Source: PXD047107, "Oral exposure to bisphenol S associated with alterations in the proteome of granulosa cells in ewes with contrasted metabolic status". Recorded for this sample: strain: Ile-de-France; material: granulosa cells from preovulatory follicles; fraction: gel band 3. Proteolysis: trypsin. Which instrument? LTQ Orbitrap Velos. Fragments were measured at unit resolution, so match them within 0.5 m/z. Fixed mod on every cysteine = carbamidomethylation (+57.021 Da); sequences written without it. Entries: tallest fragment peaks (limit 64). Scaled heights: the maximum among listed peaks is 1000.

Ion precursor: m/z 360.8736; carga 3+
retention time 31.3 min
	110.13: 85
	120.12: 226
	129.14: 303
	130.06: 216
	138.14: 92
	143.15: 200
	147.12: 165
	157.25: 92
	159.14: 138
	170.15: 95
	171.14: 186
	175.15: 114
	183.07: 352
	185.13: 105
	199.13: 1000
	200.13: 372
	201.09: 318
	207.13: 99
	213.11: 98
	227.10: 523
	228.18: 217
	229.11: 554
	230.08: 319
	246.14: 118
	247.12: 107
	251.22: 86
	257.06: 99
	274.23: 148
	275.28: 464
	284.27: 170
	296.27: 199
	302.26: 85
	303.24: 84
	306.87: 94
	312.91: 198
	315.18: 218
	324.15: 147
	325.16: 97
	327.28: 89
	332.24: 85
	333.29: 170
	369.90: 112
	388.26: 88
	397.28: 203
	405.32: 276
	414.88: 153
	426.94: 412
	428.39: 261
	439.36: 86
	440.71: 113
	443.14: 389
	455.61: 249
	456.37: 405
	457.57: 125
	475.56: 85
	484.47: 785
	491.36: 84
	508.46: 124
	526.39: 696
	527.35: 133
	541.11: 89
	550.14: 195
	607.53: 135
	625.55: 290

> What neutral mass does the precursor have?
It comes to 1079.599 Da, via (m/z − 1.00728) × 3.

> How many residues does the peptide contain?
Residues: 9.

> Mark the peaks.
147.12,y_1 +K
284.27,y_2 +H
397.28,y_3 +I
526.39,y_4 +E
625.55,y_5 +V
369.90,y_6(2+) +I
426.94,y_7(2+) +N
484.47,y_8(2+) +D
456.37,b_4
129.14,y_1-H2O
229.11,b_2 or b_4(2+)
110.13,immonium H
457.57,b_4 M+1
527.35,y_4 M+1

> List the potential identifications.
LDNIVEIHK
Match confidence: 99%
Close rivals: n/a